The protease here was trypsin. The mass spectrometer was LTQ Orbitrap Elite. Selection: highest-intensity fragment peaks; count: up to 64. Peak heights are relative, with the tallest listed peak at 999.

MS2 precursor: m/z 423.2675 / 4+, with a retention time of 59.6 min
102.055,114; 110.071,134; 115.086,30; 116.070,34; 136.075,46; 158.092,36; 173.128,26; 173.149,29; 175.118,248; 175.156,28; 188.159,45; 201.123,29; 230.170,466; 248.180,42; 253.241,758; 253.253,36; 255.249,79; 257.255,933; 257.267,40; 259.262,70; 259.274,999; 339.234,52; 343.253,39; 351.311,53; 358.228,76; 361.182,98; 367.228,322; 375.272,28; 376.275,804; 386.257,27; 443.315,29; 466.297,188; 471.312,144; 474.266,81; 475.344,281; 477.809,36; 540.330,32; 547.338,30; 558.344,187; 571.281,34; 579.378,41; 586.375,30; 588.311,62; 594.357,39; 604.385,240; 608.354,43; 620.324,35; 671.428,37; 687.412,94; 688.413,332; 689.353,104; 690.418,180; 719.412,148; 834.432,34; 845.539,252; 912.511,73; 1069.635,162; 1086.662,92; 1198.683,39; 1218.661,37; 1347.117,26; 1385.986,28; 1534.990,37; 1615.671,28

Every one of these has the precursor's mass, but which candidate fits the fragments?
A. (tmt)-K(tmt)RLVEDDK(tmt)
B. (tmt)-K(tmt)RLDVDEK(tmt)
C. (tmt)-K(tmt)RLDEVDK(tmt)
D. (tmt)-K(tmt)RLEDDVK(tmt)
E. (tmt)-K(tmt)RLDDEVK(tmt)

E, (tmt)-K(tmt)RLDDEVK(tmt). Ion matches (b and y): 3 for A, 4 for B, 4 for C, 5 for D and 8 for E.

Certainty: 99%
Peaks accounted for: 376.275 y1, 475.344 y2, 604.385 y3, 719.412 y4, 834.432 y5, 474.266 y6(2+), 1086.662 b5, 608.354 b6(2+), 586.375 y3-H2O, 477.809 b4-NH3(2+), 1069.635 b5-NH3, 1198.683 b6-NH3, 102.055 imm. E, 230.170 tag ion